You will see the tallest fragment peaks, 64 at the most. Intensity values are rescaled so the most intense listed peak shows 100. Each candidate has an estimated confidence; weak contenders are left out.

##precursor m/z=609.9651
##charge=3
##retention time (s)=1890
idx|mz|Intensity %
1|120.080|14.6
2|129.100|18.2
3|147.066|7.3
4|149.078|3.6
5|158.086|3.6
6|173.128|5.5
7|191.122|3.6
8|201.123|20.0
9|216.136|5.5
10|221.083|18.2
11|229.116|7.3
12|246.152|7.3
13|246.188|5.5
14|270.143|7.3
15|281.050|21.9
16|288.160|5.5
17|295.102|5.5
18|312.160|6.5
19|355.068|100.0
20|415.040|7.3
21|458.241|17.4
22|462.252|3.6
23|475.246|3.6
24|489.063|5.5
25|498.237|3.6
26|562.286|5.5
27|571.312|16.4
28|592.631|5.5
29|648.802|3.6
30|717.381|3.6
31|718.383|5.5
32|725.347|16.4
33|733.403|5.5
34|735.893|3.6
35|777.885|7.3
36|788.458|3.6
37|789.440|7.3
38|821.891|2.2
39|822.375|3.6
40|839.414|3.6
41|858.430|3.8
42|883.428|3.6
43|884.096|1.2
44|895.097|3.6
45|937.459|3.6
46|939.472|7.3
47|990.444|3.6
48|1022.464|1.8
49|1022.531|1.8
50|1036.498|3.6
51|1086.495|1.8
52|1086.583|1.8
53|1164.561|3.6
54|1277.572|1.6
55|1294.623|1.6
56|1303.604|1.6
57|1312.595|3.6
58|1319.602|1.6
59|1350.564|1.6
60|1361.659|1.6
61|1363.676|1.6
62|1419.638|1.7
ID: DLSSLMQNTLYSNDVK
Confidence: 90%
Other contenders: nothing close
PTMs: none
Calculated monoisotopic mass: 1826.8720 Da
Precursor error: +0.8 ppm
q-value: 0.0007
Order not fixed by the main ion series: D1-L2, S3-L5, M6-N8, N13-K16
Peak labels: 129.100 (y_1-H2O) | 201.123 (a_2) | 229.116 (b_2) | 288.160 (a_3) | 475.246 (y_4) | 562.286 (y_5) | 725.347 (y_6) | 939.472 (y_8) | 990.444 (b_9) | 1036.498 (y_9-NH3) | 1086.495 (b_10-NH3) | 1164.561 (y_10-NH3) | 1294.623 (y_11-H2O) | 1312.595 (y_11)

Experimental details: Recorded for this sample: organism: Schwanniomyces etchellsii; strain: CECT 11406; material: yeast cells. Enzyme: trypsin. What were the spectra measured on? TripleTOF 6600+.